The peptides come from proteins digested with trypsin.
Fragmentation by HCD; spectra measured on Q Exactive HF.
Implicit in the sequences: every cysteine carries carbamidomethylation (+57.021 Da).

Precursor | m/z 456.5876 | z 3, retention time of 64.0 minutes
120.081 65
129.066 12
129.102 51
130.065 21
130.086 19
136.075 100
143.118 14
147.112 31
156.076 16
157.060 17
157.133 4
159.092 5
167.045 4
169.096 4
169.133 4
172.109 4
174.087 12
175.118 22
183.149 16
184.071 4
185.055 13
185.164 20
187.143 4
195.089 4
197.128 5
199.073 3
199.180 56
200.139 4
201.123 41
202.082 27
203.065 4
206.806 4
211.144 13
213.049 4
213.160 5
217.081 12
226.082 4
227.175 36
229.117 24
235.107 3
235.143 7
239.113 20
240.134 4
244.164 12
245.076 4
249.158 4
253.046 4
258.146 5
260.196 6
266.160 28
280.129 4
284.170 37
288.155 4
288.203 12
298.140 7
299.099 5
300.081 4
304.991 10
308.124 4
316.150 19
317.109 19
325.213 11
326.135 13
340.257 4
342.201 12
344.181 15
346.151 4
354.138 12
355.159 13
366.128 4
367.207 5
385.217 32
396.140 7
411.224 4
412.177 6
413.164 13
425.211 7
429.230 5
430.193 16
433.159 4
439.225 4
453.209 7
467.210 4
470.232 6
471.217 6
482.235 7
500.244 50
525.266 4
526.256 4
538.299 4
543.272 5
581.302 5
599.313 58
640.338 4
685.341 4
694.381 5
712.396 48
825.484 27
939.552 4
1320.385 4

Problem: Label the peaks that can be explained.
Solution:
y1-H2O	129.102
y1-NH3	130.086
y1	147.112
a2	174.087
b2-H2O	184.071
b2-NH3	185.055
b2	202.082
y2-H2O	266.160
y2	284.170
int SDL-H2O	298.140
b3-H2O	299.099
b3-NH3	300.081
int SDL	316.150
b3	317.109
int LLL	340.257
int DLL	342.201
int DTH	354.138
y3-H2O	367.207
y3	385.217
b4-H2O	412.177
b4-NH3	413.164
int SDLL	429.230
b4	430.193
int VDTH	453.209
y4-H2O	482.235
y4	500.244
b5-H2O	525.266
b5-NH3	526.256
b5	543.272
y5-H2O	581.302
y5	599.313
y6-H2O	694.381
y6	712.396
y7	825.484

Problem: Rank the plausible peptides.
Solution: NSDLLLLVDTHK - near certain, 99%

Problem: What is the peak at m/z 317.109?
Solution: What appears at m/z 317.109 is b3, namely the first 3 residues (NSD), charge 1+.